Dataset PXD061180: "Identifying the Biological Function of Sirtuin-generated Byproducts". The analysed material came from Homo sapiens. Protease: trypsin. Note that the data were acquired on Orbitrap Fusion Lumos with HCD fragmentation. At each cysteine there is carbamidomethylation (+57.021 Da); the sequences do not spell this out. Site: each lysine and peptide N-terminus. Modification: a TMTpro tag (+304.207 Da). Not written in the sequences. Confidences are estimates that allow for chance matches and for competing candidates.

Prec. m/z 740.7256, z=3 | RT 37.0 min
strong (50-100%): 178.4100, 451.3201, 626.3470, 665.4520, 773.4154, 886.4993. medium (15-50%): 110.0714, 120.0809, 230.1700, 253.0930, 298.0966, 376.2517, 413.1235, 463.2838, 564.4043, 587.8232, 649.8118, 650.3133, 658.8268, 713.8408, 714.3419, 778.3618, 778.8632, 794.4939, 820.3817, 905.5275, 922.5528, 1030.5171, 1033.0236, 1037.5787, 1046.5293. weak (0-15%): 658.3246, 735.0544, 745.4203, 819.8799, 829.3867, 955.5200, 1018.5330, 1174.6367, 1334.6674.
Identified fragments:
m/z 110.0714: imm. H
m/z 120.0809: imm. F
m/z 253.0930: internal-HD
m/z 298.0966: internal-CH
m/z 376.2517: b1+
m/z 413.1235: internal-CHD
m/z 451.3201: y1+
m/z 463.2838: b2+
m/z 564.4043: y2+
m/z 587.8232: y7++
m/z 626.3470: b3+
m/z 649.8118: b8++
m/z 650.3133: b8++ M+1
m/z 658.8268: y8-H2O++
m/z 665.4520: y3+
m/z 713.8408: b9++
m/z 714.3419: b9++ M+1
m/z 735.0544: p-NH3+++
m/z 745.4203: a4+
m/z 773.4154: b4+
m/z 778.3618: b10++
m/z 778.8632: b10++ M+1
m/z 794.4939: y4+
m/z 819.8799: b11-H2O++
m/z 886.4993: b5+
m/z 905.5275: y5-NH3+
m/z 922.5528: y5+
m/z 1018.5330: a6+
m/z 1037.5787: y6+
m/z 1046.5293: b6+
m/z 1174.6367: y7+
m/z 1334.6674: y8+
Match: ASYFICHDQETIK
Confidence: 0.99
Modifications: only the fixed ones
Formula: C87[13C]14H156N20[15N]4O29S
Precursor mass error: +0.4 ppm
Intensity explained: 85%
From protein: Phosphopentomutase (PGM2, Q96G03)
Organism: Homo sapiens
Precursor neutral mass: 2219.155 Da